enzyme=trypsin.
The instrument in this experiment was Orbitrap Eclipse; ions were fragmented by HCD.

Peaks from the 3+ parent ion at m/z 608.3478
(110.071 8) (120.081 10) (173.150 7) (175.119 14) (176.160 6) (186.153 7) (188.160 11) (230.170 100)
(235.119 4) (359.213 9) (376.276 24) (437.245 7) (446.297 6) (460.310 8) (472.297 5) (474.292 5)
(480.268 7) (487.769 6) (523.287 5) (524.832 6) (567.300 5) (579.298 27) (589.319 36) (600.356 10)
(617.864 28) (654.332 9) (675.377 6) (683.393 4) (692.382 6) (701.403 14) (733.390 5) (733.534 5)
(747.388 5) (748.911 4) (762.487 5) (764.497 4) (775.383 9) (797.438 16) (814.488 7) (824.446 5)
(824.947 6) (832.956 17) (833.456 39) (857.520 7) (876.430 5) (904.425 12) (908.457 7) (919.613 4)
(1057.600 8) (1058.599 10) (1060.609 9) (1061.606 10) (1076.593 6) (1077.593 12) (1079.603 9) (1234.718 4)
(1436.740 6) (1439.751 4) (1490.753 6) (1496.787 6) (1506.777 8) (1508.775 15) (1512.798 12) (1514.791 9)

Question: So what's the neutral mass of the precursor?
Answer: Subtract 1.00728 from the m/z and multiply the result by 3: 1822.022 Da.

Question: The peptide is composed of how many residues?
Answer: It has 9 residues.

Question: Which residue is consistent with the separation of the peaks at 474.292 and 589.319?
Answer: Measured gap 115.027 versus residue mass 115.027: a match to aspartate (D).

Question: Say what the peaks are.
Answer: 376.28: y1 +K[TMT6plex] | 733.53: y2 +K[TMT6plex] | 919.61: y3 +W | 460.31: y3²⁺ | 524.83: y4²⁺ +E | 1234.72: y6 +GE | 617.86: y6²⁺ | 675.38: y7²⁺ +D | 748.91: y8²⁺ +F | 474.29: b2 +[TMT6plex]-PF | 589.32: b3 +D | 775.38: b5 +GE | 904.43: b6 +E | 446.30: a2 | 747.39: a5 | 876.43: a6 | 120.08: immonium F | 230.17: whole tag

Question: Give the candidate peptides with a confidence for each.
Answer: [TMT6plex]-PFDGEEWK[TMT6plex]K[TMT6plex] (prob. 99%)

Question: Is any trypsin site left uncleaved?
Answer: The sequence shows 1: after K8.